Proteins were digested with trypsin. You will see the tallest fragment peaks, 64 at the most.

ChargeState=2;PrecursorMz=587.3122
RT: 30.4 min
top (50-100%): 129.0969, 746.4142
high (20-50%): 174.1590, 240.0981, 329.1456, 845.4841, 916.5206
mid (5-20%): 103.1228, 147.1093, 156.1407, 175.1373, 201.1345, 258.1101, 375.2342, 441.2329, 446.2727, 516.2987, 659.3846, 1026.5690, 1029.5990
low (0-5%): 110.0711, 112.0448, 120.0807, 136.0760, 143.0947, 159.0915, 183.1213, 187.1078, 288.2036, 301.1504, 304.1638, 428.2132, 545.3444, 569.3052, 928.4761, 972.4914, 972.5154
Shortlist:
1. [Acetyl]-SQAVSNVASIR	very strong
Mods: acetylation on the N-terminus | Calculated monoisotopic mass: 1172.6150 Da | Bond coverage: 8 of 10 | Order not fixed by the main ion series: S1-Q2, I10-R11
Fragment assignments: 288.2036 is y2, 375.2342 is y3, 446.2727 is y4, 545.3444 is y5, 659.3846 is y6, 746.4142 is y7, 845.4841 is y8, 916.5206 is y9, 258.1101 is b2, 329.1456 is b3, 428.2132 is b4, 1026.5690 is y10-H2O, 240.0981 is b2-H2O, 301.1504 is a3, 187.1078 is int VS